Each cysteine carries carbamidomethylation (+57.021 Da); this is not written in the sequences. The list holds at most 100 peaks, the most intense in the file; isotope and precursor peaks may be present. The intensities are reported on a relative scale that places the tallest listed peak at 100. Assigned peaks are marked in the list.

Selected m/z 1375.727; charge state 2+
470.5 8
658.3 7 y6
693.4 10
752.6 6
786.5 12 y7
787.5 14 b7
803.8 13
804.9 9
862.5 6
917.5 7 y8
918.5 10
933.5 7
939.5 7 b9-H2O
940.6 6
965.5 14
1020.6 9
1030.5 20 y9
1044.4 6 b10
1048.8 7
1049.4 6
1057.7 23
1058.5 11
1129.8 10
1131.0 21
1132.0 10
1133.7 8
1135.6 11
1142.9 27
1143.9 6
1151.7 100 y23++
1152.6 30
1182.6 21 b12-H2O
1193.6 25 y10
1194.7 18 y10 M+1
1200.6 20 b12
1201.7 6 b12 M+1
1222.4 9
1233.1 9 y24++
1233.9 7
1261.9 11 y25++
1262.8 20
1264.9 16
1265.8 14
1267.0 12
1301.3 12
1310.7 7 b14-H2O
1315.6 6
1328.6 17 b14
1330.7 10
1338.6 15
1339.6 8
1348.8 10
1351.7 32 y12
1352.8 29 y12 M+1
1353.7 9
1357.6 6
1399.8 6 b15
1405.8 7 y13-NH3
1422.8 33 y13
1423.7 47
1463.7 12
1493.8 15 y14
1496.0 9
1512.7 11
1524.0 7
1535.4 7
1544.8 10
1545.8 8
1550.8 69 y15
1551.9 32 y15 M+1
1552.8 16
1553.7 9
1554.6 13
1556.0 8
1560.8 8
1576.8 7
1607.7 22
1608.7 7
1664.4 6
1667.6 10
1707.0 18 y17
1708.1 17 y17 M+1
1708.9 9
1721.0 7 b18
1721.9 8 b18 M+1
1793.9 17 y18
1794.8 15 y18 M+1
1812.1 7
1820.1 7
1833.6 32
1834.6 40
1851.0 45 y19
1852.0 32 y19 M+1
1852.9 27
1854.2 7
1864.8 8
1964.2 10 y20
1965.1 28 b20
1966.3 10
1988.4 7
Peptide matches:
#1 DLGYPIQLGSGVGAASAYLMQSTPLIK (0.99)
Molecular formula: C124H200N30O38S
Monoisotopic mass: 2749.4361 Da
Source protein: alanine--glyoxylate transaminase (KP509_09G093100, A0A8T2U6I7)
Measured neutral mass: 2749.439 Da
Residues whose order the peaks leave open: D1-L2, P5-Q7, G11-V12, S16-A17, S22-K27

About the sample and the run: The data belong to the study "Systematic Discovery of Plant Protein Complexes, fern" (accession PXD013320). Sampled organism(s): Ceratopteris richardii. Experimental condition: run type: fraction series; material: frond extract; extract: native extract, size exclusion chromatography. Proteins were cut into peptides with trypsin. Instrument used: Orbitrap Fusion. Fragments were measured at unit resolution, so match them within 0.5 m/z.